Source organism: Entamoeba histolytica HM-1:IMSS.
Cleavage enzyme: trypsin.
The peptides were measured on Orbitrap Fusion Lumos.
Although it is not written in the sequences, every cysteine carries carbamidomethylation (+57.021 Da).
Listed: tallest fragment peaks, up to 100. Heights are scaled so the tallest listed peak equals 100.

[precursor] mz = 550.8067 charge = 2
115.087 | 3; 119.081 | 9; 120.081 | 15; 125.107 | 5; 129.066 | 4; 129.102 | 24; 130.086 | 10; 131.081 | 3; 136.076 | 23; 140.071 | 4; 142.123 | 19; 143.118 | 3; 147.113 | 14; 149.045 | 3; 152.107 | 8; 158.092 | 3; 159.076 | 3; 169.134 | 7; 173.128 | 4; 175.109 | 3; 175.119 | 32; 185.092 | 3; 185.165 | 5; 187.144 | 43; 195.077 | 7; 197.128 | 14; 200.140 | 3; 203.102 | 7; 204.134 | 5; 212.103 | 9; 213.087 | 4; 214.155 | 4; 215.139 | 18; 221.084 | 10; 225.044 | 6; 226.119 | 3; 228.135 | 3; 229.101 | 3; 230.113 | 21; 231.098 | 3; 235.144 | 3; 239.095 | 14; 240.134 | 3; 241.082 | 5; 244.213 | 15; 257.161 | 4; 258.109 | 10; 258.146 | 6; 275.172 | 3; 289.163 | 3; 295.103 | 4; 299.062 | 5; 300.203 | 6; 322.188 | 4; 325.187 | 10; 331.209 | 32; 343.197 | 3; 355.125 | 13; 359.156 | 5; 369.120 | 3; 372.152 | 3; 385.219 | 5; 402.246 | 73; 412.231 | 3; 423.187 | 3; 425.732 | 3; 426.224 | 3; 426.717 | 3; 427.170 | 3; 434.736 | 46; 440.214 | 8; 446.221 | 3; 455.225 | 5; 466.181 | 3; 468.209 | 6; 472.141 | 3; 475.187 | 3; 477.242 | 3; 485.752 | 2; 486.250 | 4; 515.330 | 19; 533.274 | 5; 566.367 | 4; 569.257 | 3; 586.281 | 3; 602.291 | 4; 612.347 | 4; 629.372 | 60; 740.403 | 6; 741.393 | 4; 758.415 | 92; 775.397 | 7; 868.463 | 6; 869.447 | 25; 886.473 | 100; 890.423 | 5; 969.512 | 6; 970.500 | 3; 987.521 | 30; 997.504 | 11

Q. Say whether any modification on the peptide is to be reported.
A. No, nothing to report.

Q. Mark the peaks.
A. 175.12 [y(1)], 331.21 [y(3)], 402.25 [y(4)], 515.33 [y(5)], 629.37 [y(6)], 758.42 [y(7)], 886.47 [y(8)], 987.52 [y(9)], 215.14 [b(2)], 343.20 [b(3)], 586.28 [b(5)], 158.09 [y(1)-NH3], 257.16 [y(2)-NH3], 385.22 [y(4)-NH3], 612.35 [y(6)-NH3], 740.40 [y(7)-H2O], 741.39 [y(7)-NH3], 868.46 [y(8)-H2O], 869.45 [y(8)-NH3], 434.74 [y(8)-H2O^2], 969.51 [y(9)-H2O], 970.50 [y(9)-NH3], 485.75 [y(9)-NH3^2], 197.13 [b(2)-H2O], 325.19 [b(3)-H2O], 569.26 [b(5)-NH3], 187.14 [a(2)], 129.07 [int AG], 200.14 [int NI-CO], 212.10 [int TQ-H2O], 228.14 [int NI], 230.11 [int TQ], 258.11 [int QE], 359.16 [int TQE], 372.15 [int QEN]

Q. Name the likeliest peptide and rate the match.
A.
  LTQENIAGVR	very strong, 99%

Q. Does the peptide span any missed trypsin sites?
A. Count: 0.

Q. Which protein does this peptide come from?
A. V-type ATPase, D subunit, putative (EHI_056390, C4M6Y9), residues 95 to 104.